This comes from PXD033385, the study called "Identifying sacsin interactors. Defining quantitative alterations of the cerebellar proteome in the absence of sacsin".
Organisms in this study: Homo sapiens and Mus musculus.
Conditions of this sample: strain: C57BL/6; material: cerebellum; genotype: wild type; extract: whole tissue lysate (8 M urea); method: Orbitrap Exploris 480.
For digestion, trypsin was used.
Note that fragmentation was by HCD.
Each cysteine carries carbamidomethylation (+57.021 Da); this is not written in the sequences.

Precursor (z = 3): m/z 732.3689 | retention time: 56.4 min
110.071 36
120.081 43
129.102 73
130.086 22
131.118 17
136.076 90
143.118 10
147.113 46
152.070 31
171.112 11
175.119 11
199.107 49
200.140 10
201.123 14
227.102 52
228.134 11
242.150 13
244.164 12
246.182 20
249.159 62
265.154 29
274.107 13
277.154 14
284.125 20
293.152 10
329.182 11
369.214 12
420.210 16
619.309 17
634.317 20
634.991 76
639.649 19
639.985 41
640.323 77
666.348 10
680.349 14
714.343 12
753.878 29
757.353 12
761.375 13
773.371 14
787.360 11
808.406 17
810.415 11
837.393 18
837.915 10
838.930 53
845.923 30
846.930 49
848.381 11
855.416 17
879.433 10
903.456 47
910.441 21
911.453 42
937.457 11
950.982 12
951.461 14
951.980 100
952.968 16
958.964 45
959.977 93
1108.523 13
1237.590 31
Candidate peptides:
1. LYP(+15.99)EGLAQLARADDYEQVK, medium
Assignments:
| m/z | ion |
|---|---|
| 959.977 | y(17)++ |
| 136.076 | imm(Y) |
| 640.323 | y(17)+++ |
| 129.102 | y(1)-H2O |
| 249.159 | a(2) |
| 838.930 | y(15)++ |
| 846.930 | b(15)++ |
| 903.456 | y(16)++ |
| 147.113 | y(1) |
| 753.878 | y(13)++ |
| 130.086 | y(1)-NH3 |
| 246.182 | y(2) |
| 951.461 | y(17)-NH3++ |
| 277.154 | b(2) |
| 242.150 | GLA internal |
| 950.982 | y(17)-H2O++ |
| 810.415 | y(14)++ |
| 666.348 | y(5) |
| 837.915 | b(15)-H2O++ |